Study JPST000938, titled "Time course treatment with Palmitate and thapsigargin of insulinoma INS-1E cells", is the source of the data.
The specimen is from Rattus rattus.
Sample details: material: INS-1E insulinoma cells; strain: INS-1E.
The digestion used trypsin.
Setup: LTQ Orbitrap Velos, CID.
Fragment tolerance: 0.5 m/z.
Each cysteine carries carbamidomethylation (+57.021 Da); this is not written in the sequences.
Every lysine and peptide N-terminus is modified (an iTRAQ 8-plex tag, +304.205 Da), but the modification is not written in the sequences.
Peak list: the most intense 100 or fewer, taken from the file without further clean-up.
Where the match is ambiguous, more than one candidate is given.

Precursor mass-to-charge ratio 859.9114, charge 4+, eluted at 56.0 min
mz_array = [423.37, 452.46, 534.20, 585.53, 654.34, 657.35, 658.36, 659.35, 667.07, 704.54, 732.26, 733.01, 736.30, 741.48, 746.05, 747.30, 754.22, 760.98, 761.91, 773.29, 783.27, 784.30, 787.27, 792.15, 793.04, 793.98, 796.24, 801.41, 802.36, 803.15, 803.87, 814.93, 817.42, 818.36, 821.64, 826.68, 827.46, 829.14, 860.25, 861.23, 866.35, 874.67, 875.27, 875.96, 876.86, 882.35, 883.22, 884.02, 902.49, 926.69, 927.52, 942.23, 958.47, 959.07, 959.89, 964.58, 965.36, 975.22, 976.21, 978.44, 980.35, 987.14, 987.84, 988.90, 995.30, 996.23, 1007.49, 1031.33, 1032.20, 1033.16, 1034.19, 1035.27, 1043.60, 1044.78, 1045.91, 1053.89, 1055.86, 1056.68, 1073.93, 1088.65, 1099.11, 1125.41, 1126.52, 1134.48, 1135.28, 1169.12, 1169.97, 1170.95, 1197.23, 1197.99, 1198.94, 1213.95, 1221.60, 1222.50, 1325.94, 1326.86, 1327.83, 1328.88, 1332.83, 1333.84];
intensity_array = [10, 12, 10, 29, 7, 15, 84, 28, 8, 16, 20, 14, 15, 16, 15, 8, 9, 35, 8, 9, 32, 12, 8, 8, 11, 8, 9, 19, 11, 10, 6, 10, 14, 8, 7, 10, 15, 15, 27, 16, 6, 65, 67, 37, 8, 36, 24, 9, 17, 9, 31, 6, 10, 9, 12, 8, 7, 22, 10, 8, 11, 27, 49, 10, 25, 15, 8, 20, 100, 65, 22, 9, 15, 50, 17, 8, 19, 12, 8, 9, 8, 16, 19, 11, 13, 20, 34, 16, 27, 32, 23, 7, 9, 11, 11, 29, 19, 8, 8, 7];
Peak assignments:
ion	m/z
y5	658.36
y6 +D	773.29
y8 +DS	975.22
y9 +G	1032.20
y13++	746.05
y14++ +T	796.24
y16++ +DP	902.49
y17++ +I	959.07
y18++ +G	987.84
y19++ +H	1055.86
y22++ +SDE	1221.60
b2 +FW[+15.9949]	654.34
b3 +E	783.27
b4 +V	882.35
b5 +I	995.30
b9++	732.26
b10++ +G	760.98
b11++ +I	817.42
b12++ +D	875.27
b17++	1134.48
y14-H2O++	787.27
y5 iso1	659.35
b3 iso1	784.30
b4 iso1	883.22
y8 iso1	976.21
b5 iso1	996.23
y9 iso1	1033.16
Possible sequences:
- FW[+15.9949]EVISDEHGIDPTGTYHGDSDLQLER (prob. 90%)
Molecular formula: C144[13C]7H222N39[15N]O52 | Calculated mass: 3435.6162 Da | Error: +0.1 ppm | Bonds covered: 16 of 26 | Neutral mass: 3435.616 Da